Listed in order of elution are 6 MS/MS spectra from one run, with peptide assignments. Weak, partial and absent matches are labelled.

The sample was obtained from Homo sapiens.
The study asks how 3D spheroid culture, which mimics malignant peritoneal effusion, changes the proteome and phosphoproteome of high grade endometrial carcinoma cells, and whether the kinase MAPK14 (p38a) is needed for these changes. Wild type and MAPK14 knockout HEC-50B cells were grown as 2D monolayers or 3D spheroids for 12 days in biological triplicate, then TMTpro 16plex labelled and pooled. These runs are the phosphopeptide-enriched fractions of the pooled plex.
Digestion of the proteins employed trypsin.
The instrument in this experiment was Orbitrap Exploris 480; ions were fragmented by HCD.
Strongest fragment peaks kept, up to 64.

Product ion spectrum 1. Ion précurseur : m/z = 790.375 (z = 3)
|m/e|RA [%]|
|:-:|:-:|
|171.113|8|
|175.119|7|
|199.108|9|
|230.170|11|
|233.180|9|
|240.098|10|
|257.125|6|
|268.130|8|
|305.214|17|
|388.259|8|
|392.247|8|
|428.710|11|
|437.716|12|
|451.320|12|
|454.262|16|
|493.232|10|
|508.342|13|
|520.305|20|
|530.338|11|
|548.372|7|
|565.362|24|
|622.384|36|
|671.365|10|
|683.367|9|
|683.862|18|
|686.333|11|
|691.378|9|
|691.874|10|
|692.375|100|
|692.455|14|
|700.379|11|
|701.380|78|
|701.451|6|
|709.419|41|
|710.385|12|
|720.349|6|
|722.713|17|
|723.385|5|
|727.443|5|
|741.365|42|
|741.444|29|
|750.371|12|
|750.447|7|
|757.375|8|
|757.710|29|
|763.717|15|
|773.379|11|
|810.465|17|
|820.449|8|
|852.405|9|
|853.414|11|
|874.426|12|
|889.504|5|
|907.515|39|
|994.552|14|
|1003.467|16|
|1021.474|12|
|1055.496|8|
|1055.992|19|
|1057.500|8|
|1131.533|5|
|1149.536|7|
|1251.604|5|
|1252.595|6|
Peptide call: [TMTpro]-SQSS[Phospho]DTEQQSPTSGGGK[TMTpro]
Probability: 45%
Close rivals: [TMTpro]-SQS[Phospho]SDTEQQSPTSGGGK[TMTpro] (prob. 35%); [TMTpro]-SQSSDT[Phospho]EQQSPTSGGGK[TMTpro] (prob. 20%)
The peaks do not settle the modification site.
Species: Homo sapiens
Peak labels (best match): 709.42 -> y5+, 907.52 -> y7+, 622.38 -> y4+, 757.71 -> parent-H3PO4+++, 565.36 -> y3+, 520.31 -> b2+, 305.21 -> cleaved tag, 810.47 -> y6+, 454.26 -> y7++, 994.55 -> y8+, 508.34 -> y2+, 1021.47 -> b7-H3PO4+, 451.32 -> y1+, 392.25 -> b1+, 1149.54 -> b8-H3PO4+, 889.50 -> y7-H2O+

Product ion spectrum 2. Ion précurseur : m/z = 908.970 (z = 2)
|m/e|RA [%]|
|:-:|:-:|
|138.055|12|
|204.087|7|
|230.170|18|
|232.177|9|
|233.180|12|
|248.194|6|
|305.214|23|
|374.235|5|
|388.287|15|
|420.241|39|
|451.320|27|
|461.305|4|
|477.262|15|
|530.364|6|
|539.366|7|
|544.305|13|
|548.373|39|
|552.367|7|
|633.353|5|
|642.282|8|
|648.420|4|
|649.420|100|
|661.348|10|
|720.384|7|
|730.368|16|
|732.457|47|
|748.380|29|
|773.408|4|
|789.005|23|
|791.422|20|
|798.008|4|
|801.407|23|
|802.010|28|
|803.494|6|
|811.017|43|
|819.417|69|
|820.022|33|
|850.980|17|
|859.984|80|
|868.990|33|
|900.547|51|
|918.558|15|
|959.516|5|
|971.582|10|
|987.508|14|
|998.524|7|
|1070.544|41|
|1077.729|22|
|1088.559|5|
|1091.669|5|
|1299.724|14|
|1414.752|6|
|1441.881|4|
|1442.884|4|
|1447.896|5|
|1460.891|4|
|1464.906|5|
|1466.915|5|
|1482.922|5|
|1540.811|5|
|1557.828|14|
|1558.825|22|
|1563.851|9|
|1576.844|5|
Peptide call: [TMTpro]-DGPSSAPAT[Phospho]PTK[TMTpro]
Probability: 99%
Chemical formula: C63[13C]14H128N15[15N]4O28P; Share of listed intensity explained: 58%; Species: Homo sapiens; Residues the ladder does not order: P3-S4, P7-A8
Peak labels: 649.42 -> y3+, 859.98 -> parent-H3PO4++, 819.42 -> b6+, 900.55 -> y6-H3PO4+, 732.46 -> y4-H3PO4+, 1070.54 -> b9-H3PO4+, 420.24 -> b1+, 748.38 -> b5+, 451.32 -> y1+, 801.41 -> b6-H2O+, 305.21 -> cleaved tag, 791.42 -> a6+, 730.37 -> b5-H2O+, 477.26 -> b2+, 987.51 -> b8+, 1299.72 -> y11-H3PO4+, 661.35 -> b4+, 971.58 -> y7-H3PO4+, 552.37 -> y2+, 720.38 -> a5+, 998.52 -> y6+, 803.49 -> y5-H3PO4+, 959.52 -> a8+, 633.35 -> a4+

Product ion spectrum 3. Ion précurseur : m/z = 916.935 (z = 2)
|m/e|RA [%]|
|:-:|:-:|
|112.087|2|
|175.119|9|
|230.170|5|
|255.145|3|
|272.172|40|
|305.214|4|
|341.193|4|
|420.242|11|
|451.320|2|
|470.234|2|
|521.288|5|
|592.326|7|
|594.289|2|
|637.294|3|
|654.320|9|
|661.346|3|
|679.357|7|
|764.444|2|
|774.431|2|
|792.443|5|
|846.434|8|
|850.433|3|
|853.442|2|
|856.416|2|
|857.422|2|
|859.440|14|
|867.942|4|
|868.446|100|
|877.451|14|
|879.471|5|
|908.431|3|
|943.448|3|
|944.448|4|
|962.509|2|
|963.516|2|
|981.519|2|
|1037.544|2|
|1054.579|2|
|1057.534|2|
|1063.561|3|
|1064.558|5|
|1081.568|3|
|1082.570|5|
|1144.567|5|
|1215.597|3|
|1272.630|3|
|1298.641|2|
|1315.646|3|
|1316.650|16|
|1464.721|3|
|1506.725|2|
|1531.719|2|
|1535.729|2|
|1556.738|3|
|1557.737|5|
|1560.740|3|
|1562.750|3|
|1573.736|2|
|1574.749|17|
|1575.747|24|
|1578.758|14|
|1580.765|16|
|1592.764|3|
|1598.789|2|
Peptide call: [TMTpro]-DTASLSTTPSES[Phospho]PR
Probability: 99%
Chemical formula: C66[13C]7H123N18[15N]2O32P; Share of listed intensity explained: 32%; Species: Homo sapiens; Residues the ladder does not order: P9-S12
Peak labels: 272.17 -> y2+, 420.24 -> b1+, 175.12 -> y1+, 654.32 -> y6-H3PO4+, 592.33 -> b3+, 679.36 -> b4+, 879.47 -> b6+, 521.29 -> b2+, 792.44 -> b5+, 341.19 -> y3-H3PO4+, 305.21 -> cleaved tag, 867.94 -> parent-H3PO4++, 1315.65 -> y13-H3PO4+, 943.45 -> y9-H3PO4+, 1081.57 -> b8+, 1063.56 -> b8-H2O+, 255.15 -> y2-NH3+, 661.35 -> b4-H2O+, 963.52 -> b7-H2O+ isotope, 112.09 -> imm R-NH3, 774.43 -> b5-H2O+, 857.42 -> y8-H3PO4+ isotope, 962.51 -> b7-H2O+, 470.23 -> y4-H3PO4+, 856.42 -> y8-H3PO4+, 764.44 -> a5+

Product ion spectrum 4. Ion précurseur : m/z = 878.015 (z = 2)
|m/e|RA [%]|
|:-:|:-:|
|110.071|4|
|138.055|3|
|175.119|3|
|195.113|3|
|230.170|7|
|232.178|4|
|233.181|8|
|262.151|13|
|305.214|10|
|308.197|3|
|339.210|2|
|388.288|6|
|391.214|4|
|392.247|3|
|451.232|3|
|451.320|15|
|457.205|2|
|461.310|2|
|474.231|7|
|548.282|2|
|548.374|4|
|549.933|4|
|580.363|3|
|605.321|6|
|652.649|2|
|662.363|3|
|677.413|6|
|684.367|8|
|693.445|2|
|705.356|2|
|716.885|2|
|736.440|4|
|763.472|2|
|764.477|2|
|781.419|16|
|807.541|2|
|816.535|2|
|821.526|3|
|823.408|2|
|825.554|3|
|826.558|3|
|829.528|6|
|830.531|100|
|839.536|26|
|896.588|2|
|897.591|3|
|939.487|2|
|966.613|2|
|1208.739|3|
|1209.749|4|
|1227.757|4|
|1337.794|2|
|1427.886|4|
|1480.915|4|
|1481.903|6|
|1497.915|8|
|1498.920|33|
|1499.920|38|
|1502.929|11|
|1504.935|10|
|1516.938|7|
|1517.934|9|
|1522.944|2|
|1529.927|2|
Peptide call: [TMTpro]-SK[TMTpro]AS[Phospho]LEK[TMTpro]
Probability: 85%
Close rivals: [TMTpro]-S[Phospho]K[TMTpro]ASLEK[TMTpro] (prob. 5%)
The peaks do not settle the modification site.
Chemical formula: C56[13C]21H135N12[15N]6O24P; Share of listed intensity explained: 7%; Species: Homo sapiens; Residues the ladder does not order: K2-S4
Peak labels (best match): 451.32 -> y1+, 305.21 -> cleaved tag, 392.25 -> b1+, 580.36 -> y2+, 693.45 -> y3+

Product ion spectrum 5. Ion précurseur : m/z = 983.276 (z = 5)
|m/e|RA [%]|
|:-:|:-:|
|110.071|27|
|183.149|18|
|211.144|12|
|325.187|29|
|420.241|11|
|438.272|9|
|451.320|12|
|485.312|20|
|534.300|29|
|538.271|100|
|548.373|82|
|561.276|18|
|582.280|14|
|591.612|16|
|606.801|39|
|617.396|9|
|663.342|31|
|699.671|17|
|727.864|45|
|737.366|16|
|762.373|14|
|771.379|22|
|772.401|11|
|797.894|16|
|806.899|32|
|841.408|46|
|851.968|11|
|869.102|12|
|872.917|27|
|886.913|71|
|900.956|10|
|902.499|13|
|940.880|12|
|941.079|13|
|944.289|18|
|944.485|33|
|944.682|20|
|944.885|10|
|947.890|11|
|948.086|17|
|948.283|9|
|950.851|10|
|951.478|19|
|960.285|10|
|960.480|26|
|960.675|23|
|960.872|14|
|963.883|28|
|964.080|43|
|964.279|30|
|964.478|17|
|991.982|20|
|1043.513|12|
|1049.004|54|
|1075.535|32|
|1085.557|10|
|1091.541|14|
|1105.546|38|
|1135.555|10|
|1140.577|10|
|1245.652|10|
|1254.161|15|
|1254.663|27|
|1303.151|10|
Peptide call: [TMTpro]-DREGPTDHLESAC[Carbamidomethyl]PLNLPLQNNHTAADMYLS[Phospho]PVRS[Phospho]PK[TMTpro]
Probability: 90%
Close rivals: [TMTpro]-DREGPTDHLESAC[Carbamidomethyl]PLNLPLQNNHTAADMY[Phospho]LSPVRS[Phospho]PK[TMTpro] (prob. 10%)
The peaks do not settle the modification site.
Chemical formula: C192[13C]14H331N55[15N]4O71P2S2; Share of listed intensity explained: 60%; Species: Homo sapiens; Residues the ladder does not order: R2-D7, P14-L15, P18-S31, P32-S35
Peak labels (best match): 538.27 -> b7++, 548.37 -> y2+, 886.91 -> b13++, 1049.00 -> b16++, 727.86 -> b10++, 606.80 -> b8++, 1105.55 -> b17++, 1075.54 -> b7+, 806.90 -> b12++, 663.34 -> b9++, 325.19 -> PLN internal, 534.30 -> y6++, 110.07 -> imm H, 771.38 -> b11++, 485.31 -> y6-H3PO4++, 991.98 -> b15++, 951.48 -> y14-H3PO4++, 183.15 -> PL-CO internal, 699.67 -> b16+++, 737.37 -> b17+++, 591.61 -> b13+++, 797.89 -> b12-H2O++, 762.37 -> b11-H2O++, 451.32 -> y1+, 211.14 -> PL internal, 772.40 -> y10-H3PO4++, 420.24 -> b1+, 1303.15 -> y20-H3PO4++, 900.96 -> y13-H3PO4++, 617.40 -> y3-H3PO4+, 438.27 -> PLNL internal

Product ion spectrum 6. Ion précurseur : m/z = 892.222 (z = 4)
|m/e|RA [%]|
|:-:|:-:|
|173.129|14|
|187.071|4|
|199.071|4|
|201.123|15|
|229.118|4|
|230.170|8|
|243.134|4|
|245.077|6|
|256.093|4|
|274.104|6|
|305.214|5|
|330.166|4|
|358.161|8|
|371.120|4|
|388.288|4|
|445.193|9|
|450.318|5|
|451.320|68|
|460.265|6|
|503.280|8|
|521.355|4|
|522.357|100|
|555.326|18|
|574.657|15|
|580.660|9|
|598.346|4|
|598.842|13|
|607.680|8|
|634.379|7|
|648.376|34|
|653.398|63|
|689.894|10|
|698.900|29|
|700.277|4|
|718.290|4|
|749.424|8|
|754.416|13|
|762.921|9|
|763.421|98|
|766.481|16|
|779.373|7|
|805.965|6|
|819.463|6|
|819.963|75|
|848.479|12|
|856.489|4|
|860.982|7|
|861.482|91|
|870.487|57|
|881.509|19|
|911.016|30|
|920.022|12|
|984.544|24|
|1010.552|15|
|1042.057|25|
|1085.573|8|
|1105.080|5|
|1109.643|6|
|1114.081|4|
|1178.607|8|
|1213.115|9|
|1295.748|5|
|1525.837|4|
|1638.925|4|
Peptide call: [TMTpro]-K[TMTpro]QEDSVTELTVEDSGESLEDLMAK[TMTpro]
Probability: 99%
Chemical formula: C133[13C]21H256N30[15N]6O56S; Share of listed intensity explained: 86%; Species: Homo sapiens; Residues the ladder does not order: K1-D4, S17-L18
Peak labels: 522.36 -> y2+, 763.42 -> b8++, 861.48 -> b10-H2O++, 819.96 -> b9++, 451.32 -> y1+, 653.40 -> y3+, 870.49 -> b10++, 648.38 -> b6++, 911.02 -> b11-H2O++, 698.90 -> b7++, 1042.06 -> b13++, 984.54 -> b12++, 881.51 -> y5+, 555.33 -> b4++, 766.48 -> y4+, 201.12 -> VT internal, 1010.55 -> y6+, 173.13 -> VT-CO internal, 598.84 -> b5++, 754.42 -> b8-H2O++, 920.02 -> b11++, 689.89 -> b7-H2O++, 1213.12 -> b17-H2O++, 445.19 -> TVED internal, 1085.57 -> b14++, 1178.61 -> b16++, 358.16 -> LED internal, 274.10 -> SGE internal, 245.08 -> ED internal, 1109.64 -> b4+, 1105.08 -> b15-H2O++, 305.21 -> cleaved tag, 1295.75 -> b6+, 256.09 -> SGE-H2O internal, 330.17 -> VTE internal, 1114.08 -> b15++, 187.07 -> GE internal, 1525.84 -> b8+, 1638.93 -> b9+, 229.12 -> VE internal, 243.13 -> EL internal